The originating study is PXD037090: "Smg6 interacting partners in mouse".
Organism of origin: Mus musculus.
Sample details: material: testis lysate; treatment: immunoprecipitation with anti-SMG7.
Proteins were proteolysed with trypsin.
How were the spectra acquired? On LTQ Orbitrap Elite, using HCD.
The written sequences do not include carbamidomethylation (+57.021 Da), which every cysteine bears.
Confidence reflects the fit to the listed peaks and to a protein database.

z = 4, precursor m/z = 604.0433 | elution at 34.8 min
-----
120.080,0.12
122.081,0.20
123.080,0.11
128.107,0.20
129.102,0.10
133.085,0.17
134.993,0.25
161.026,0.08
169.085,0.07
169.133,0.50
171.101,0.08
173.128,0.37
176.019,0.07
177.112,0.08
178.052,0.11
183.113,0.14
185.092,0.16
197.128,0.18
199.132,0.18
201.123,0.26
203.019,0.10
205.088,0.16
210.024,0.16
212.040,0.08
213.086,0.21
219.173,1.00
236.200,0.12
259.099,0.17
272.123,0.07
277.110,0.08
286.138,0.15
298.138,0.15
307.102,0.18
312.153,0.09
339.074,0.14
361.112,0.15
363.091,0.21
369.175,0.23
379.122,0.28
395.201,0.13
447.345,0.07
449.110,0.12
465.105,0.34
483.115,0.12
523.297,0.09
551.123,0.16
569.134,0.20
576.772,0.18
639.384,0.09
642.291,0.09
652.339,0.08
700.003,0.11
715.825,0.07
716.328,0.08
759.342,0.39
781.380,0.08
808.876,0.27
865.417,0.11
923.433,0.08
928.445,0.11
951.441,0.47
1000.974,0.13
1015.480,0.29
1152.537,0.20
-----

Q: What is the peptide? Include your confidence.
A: VTDPVGDIVSFMHSFEEKYGR
Reliability: near certain, 99%

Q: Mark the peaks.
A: 120.080: imm F | 173.128: a2 | 183.113: b2-H2O | 201.123: b2 | 272.123: internal-VGD | 286.138: internal-GDI | 298.138: b3-H2O | 312.153: internal-DPV | 369.175: internal-DPVG | 395.201: y3 | 523.297: y4 | 576.772: y9 2+ | 642.291: y10 2+ | 652.339: y5 | 700.003: y18 3+ | 715.825: y11 2+ | 716.328: y11 2+ 13C | 759.342: y12 2+ | 781.380: y6 | 808.876: y13 2+ | 865.417: y14 2+ | 928.445: y7 | 951.441: y16 2+ | 1000.974: y17 2+ | 1015.480: y8 | 1152.537: y9